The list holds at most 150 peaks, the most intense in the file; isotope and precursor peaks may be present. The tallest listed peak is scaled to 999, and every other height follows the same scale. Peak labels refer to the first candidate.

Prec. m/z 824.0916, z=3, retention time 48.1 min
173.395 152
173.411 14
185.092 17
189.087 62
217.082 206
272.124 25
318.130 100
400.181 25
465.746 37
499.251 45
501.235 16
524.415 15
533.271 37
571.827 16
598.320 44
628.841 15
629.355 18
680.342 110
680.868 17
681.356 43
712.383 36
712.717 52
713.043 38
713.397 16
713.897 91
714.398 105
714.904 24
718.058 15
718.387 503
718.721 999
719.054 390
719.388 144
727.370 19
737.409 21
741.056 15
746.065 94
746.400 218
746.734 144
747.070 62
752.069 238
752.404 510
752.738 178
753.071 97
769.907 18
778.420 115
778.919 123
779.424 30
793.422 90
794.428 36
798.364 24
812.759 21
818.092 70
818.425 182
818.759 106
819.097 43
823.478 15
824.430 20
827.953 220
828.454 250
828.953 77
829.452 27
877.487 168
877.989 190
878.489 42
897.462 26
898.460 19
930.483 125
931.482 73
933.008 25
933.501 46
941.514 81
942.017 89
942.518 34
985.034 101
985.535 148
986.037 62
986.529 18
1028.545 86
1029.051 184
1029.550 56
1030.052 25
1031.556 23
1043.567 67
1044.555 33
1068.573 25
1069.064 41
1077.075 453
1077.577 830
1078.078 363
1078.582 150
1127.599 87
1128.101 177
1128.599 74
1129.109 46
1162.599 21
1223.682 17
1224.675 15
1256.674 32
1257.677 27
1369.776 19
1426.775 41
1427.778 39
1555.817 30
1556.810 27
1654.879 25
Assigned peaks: a2 at 189.087; b2 at 217.082; internal-PSS at 272.124; b3 at 318.130; internal-PSSQ at 400.181; y8^2 at 465.746; internal-PSSQV at 499.251; y5 at 533.271; y10^2 at 571.827; internal-PSSQVV at 598.320; y11^2 at 628.841; y6 at 680.342; y13^2 at 713.897; y13^2 isotope at 714.398; y13^2 2nd isotope at 714.904; y20^3 at 718.387; y20^3 isotope at 718.721; y20^3 2nd isotope at 719.054; y20^3 3rd isotope at 719.388; y21^3 at 752.069; y21^3 isotope at 752.404; y21^3 2nd isotope at 752.738; y21^3 3rd isotope at 753.071; y14-NH3^2 at 769.907; y14^2 at 778.420; y14^2 isotope at 778.919; y14^2 2nd isotope at 779.424; y7 at 793.422; y7 isotope at 794.428; b8-H2O at 798.364; precursor-H2O^3 at 818.092; precursor-NH3^3 at 818.425; precursor-NH3^3 isotope at 818.759; precursor-NH3^3 2nd isotope at 819.097; y15^2 at 827.953; y15^2 isotope at 828.454; y15^2 2nd isotope at 828.953; y15^2 3rd isotope at 829.452; y16^2 at 877.487; y16^2 isotope at 877.989; y16^2 2nd isotope at 878.489; y8 at 930.483; y8 isotope at 931.482; y17-NH3^2 at 933.008; y17-NH3^2 isotope at 933.501; y17^2 at 941.514; y17^2 isotope at 942.017; y17^2 2nd isotope at 942.518; y18^2 at 985.034; y18^2 isotope at 985.535; y18^2 2nd isotope at 986.037; y19^2 at 1028.545; y19^2 isotope at 1029.051; y19^2 2nd isotope at 1029.550; y19^2 3rd isotope at 1030.052; y9 at 1043.567; y20-NH3^2 at 1068.573; y20^2 at 1077.075; y20^2 isotope at 1077.577; y20^2 2nd isotope at 1078.078; y20^2 3rd isotope at 1078.582; y21^2 at 1127.599; y21^2 isotope at 1128.101; y21^2 2nd isotope at 1128.599; y21^2 3rd isotope at 1129.109; y11 at 1256.674; y11 isotope at 1257.677; y12 at 1369.776; y13 at 1426.775; y13 isotope at 1427.778; y14 at 1555.817; y14 isotope at 1556.810; y15 at 1654.879
Candidate: SETPSSQVVEGLNVLHLFGEATR, probability 0.99
Elemental formula: C107H172N30O37 | Calculated monoisotopic mass: 2469.2500 Da | Intensity explained: 88% | Cleavages seen: 17 of 22 | Protein: Coproheme decarboxylase (FEAC_07300, A0A0D8FWF2) | Position in protein: 21-43 | Species: Ferrimicrobium acidiphilum | Observed mass: 2469.253 Da | Cleavage: one end was not made by the enzyme

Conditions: Sample organism: Ferrimicrobium acidiphilum DSM 19497. Cleavage enzyme: trypsin. Instrument: Orbitrap Fusion, HCD.